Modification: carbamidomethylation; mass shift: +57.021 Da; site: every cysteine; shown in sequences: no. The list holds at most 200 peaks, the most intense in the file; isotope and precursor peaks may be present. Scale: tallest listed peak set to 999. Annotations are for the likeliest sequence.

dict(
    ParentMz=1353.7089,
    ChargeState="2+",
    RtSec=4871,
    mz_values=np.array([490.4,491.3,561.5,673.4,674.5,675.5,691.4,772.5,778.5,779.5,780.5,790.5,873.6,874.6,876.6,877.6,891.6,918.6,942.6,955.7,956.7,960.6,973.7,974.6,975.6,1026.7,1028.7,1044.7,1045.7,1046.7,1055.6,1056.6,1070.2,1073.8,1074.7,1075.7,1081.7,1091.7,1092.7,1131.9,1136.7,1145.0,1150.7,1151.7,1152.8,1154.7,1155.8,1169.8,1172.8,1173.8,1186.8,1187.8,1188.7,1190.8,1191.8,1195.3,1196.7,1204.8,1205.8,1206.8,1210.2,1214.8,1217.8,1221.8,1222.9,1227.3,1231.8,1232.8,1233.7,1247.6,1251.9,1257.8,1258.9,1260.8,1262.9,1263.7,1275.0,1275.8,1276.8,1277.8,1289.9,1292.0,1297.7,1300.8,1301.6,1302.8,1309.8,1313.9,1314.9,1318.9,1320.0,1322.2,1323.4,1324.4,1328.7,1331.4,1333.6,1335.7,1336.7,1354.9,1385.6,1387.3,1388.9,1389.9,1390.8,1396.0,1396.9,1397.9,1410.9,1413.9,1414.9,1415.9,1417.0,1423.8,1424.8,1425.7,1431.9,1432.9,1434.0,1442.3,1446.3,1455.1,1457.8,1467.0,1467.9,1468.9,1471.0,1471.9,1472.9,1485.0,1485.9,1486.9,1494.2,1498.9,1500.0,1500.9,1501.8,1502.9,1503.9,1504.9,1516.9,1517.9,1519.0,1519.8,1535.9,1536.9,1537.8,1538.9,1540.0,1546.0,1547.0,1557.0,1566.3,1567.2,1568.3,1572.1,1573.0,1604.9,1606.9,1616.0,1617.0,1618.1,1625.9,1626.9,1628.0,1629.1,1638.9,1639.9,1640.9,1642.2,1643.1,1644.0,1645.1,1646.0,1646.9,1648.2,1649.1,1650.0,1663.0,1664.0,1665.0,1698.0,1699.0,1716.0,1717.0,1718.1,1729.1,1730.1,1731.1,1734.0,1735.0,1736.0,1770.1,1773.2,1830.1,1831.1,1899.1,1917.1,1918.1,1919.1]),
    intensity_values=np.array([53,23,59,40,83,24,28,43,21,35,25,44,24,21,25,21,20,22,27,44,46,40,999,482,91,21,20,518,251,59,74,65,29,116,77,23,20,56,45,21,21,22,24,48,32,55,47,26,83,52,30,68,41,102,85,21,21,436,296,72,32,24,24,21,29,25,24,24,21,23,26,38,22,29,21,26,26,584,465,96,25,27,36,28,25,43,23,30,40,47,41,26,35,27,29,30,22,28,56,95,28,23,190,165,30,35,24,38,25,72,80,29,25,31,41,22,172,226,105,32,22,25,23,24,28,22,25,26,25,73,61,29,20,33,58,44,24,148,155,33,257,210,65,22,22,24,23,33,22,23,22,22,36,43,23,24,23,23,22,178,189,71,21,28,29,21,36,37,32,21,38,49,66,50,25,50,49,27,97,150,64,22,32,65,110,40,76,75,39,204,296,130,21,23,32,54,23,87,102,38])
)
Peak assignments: [(490.4, "y4+"), (561.5, "y5+"), (674.5, "y6+"), (876.6, "y8+"), (973.7, "y9+"), (1044.7, "y10+"), (1204.8, "y11+"), (1275.8, "y12+"), (1388.9, "y13+"), (1516.9, "y14+"), (1616.0, "y15+"), (1729.1, "y16+"), (1917.1, "y18+"), (691.4, "b6+"), (790.5, "b7+"), (1091.7, "b10+"), (1190.8, "b11+"), (1318.9, "b12+"), (1431.9, "b13+"), (1502.9, "b14+"), (1663.0, "b15+"), (1734.0, "b16+"), (1831.1, "b17+"), (1918.1, "b18+"), (955.7, "y9-H2O+"), (1026.7, "y10-H2O+"), (1186.8, "y11-H2O+"), (1257.8, "y12-H2O+"), (1498.9, "y14-H2O+"), (1899.1, "y18-H2O+"), (960.6, "b9-H2O+"), (1073.8, "b10-H2O+"), (1172.8, "b11-H2O+"), (1300.8, "b12-H2O+"), (1413.9, "b13-H2O+"), (1414.9, "b13-NH3+"), (1485.0, "b14-H2O+"), (1716.0, "b16-H2O+"), (1717.0, "b16-NH3+"), (491.3, "y4+ isotope"), (675.5, "y6+ isotope"), (974.6, "y9+ isotope"), (1045.7, "y10+ isotope"), (1074.7, "b10-H2O+ isotope"), (1092.7, "b10+ isotope"), (1173.8, "b11-H2O+ isotope"), (1191.8, "b11+ isotope"), (1205.8, "y11+ isotope"), (1258.9, "y12-H2O+ isotope"), (1276.8, "y12+ isotope"), (1301.6, "b12-H2O+ isotope"), (1320.0, "b12+ isotope"), (1389.9, "y13+ isotope"), (1415.9, "b13-NH3+ isotope"), (1503.9, "b14+ isotope"), (1517.9, "y14+ isotope"), (1617.0, "y15+ isotope"), (1718.1, "b16-NH3+ isotope"), (1730.1, "y16+ isotope"), (1919.1, "b18+ isotope")]
Candidate sequences:
1. SLDFEVVSTLVQIACAPSDLATTIR	near certain
Mods: only the fixed ones; Molecular formula: C118H196N30O40S; Precursor error: +3.2 ppm; Bonds covered: 15 of 24; Precursor neutral mass: 2705.403 Da; Stretches of unproven order: S1-V6, S8-T9, T22-R25

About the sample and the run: The sample was obtained from Cutibacterium granulosum DSM 20700. Proteolytic enzyme: trypsin. Fragmentation: CID; instrument: Orbitrap Fusion Lumos. Fragment m/z values are accurate only to about 0.5.